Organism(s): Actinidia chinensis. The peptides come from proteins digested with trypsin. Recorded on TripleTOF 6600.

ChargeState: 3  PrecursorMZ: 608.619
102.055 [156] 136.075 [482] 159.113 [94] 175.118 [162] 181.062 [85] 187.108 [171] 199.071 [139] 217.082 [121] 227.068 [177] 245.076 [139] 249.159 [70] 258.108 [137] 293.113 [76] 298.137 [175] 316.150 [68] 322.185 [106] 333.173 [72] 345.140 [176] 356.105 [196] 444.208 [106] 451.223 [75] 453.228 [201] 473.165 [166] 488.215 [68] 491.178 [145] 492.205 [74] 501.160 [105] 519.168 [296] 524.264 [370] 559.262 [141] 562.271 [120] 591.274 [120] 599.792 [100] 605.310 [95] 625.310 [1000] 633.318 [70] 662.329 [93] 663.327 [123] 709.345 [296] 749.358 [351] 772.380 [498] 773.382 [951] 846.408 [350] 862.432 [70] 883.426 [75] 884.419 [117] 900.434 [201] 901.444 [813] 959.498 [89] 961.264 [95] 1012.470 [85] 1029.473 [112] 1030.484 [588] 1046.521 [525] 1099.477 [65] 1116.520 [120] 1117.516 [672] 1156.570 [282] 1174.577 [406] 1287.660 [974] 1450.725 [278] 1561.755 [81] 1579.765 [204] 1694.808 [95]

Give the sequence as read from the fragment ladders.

With a charge of 3+, the precursor at m/z 608.619 amounts to 1822.835 Da as a neutral molecule.

y series, reading in from the C-terminus, initial value water plus a proton (19.018):
y1 175.118: +156.100 = R
y? 562.271: +387.153 = residues not identified by this step
y? 709.345: +147.074 = F
y? 846.408: +137.063 = H
y? 959.498: +113.090 = L/I
y? 1046.521: +87.023 = S
y? 1174.577: +128.056 = Q
y? 1287.660: +113.083 = L/I
y? 1450.725: +163.065 = Y
y? 1579.765: +129.040 = E
y? 1694.808: +115.043 = D
Difference between MH+ and the last y ion: 129.03 = E

From these steps alone: EDEYLQSLHF{387.153}R. Each L may be isoleucine.

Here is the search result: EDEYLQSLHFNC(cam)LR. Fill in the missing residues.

NC(cam)L accounts for the 387.153 gap (calc. 387.158).
The whole peptide comes to 1822.831 Da, against 1822.835 measured.

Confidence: almost certain
Fragment ions: {"1287.660": "y10", "1046.521": "y8", "136.075": "imm. Y", "1174.577": "y9", "846.408": "y6", "519.168": "b4-18", "709.345": "y5", "1156.570": "y9-18", "1450.725": "y11", "1579.765": "y12", "356.105": "b3-18", "227.068": "b2-18", "175.118": "y1", "102.055": "a1", "245.076": "b2", "217.082": "a2", "562.271": "y4", "1694.808": "y13", "959.498": "y7", "1561.755": "y12-18"}